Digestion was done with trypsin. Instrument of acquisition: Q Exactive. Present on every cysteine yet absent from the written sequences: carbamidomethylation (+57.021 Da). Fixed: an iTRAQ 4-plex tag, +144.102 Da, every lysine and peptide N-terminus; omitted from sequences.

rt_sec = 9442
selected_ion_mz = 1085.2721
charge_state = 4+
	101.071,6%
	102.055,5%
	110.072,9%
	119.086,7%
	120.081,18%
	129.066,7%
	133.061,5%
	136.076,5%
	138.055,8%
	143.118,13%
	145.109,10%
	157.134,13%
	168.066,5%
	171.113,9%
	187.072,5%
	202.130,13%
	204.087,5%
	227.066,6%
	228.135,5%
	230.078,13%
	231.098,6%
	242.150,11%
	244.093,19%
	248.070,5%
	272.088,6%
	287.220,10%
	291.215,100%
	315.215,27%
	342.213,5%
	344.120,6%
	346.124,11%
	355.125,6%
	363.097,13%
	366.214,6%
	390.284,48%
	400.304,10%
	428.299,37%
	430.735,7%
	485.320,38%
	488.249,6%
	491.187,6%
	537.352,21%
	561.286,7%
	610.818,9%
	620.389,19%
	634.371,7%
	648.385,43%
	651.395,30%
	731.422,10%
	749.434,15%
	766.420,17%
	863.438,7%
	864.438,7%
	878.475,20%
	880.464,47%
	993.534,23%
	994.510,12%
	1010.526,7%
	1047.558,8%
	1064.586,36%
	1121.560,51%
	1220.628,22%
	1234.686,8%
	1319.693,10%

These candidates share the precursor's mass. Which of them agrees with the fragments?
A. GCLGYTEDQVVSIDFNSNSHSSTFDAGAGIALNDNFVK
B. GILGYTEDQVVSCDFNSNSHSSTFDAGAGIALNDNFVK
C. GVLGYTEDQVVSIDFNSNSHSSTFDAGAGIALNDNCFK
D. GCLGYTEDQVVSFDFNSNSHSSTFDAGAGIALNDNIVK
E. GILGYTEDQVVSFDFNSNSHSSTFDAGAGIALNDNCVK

Option B: GILGYTEDQVVSCDFNSNSHSSTFDAGAGIALNDNFVK. The number of matched b and y ions is 10 for A, 18 for B, 3 for C, 3 for D and 12 for E.

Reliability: 99%
Peak assignments: 101.071 = imm Q | 102.055 = imm E | 110.072 = imm H | 120.081 = imm F | 129.066 = int. AG | 136.076 = imm Y | 143.118 = int. LG-CO | 145.109 = intact tag | 171.113 = int. LG | 187.072 = int. DA | 202.130 = b1+ | 228.135 = int. QV | 230.078 = int. ND | 231.098 = int. TE | 242.150 = int. AGI | 244.093 = int. DQ | 248.070 = int. SC | 287.220 = a2+ | 291.215 = y1+ | 315.215 = b2+ | 344.120 = int. NDN | 346.124 = int. TED | 363.097 = int. SCD | 390.284 = y2+ | 400.304 = a3+ | 428.299 = b3+ | 485.320 = b4+ | 491.187 = int. NDNF | 537.352 = y3+ | 620.389 = a5+ | 634.371 = y4-NH3+ | 648.385 = b5+ | 651.395 = y4+ | 731.422 = b6-H2O+ | 749.434 = b6+ | 766.420 = y5+ | 863.438 = y6-NH3+ | 864.438 = y6-NH3+ isotope | 878.475 = b7+ | 880.464 = y6+ | 1047.558 = y8-NH3+ | 1064.586 = y8+ | 1121.560 = b9+ | 1220.628 = b10+ | 1234.686 = y10+ | 1319.693 = b11+